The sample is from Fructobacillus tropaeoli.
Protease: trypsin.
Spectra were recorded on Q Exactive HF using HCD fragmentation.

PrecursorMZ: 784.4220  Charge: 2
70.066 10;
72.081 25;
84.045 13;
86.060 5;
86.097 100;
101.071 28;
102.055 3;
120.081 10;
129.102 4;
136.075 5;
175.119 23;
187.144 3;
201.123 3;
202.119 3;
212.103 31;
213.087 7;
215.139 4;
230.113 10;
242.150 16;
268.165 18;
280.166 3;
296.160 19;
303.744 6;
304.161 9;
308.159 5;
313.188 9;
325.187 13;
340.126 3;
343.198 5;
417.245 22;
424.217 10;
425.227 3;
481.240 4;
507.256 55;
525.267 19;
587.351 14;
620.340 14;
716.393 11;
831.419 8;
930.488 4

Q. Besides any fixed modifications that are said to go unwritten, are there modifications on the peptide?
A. Yes. Present: cyclisation to pyroglutamate on the N-terminus.

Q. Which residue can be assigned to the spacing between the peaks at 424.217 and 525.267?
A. Between the peaks lies a gap of 101.050, matching threonine (T), for which the residue mass is 101.048.

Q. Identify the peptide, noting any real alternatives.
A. [Gln->pyro-Glu]-QAIQTLVDEGILER (confidence 0.99)

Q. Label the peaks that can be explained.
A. y1 (175.119), y2 (304.161), y3 (417.245), y5 (587.351), y6 (716.393), y7 (831.419), y8 (930.488), b3 (296.160), b4 (424.217), b5 (525.267), b5-H2O (507.256), b6-H2O (620.340), a1 (84.045), a3 (268.165), int. TL-CO (187.144), int. QT-CO (202.119), int. QT-H2O (212.103), int. TL (215.139), int. QT (230.113), int. IQ (242.150), int. AIQ (313.188), int. IQT-H2O (325.187), int. IQT (343.198), immonium V (72.081), immonium L/I (86.097), immonium Q (101.071), immonium E (102.055)

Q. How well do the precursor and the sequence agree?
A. The deviation from the calculated m/z of 784.4199 is +2.6 ppm.

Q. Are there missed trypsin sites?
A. Zero missed sites.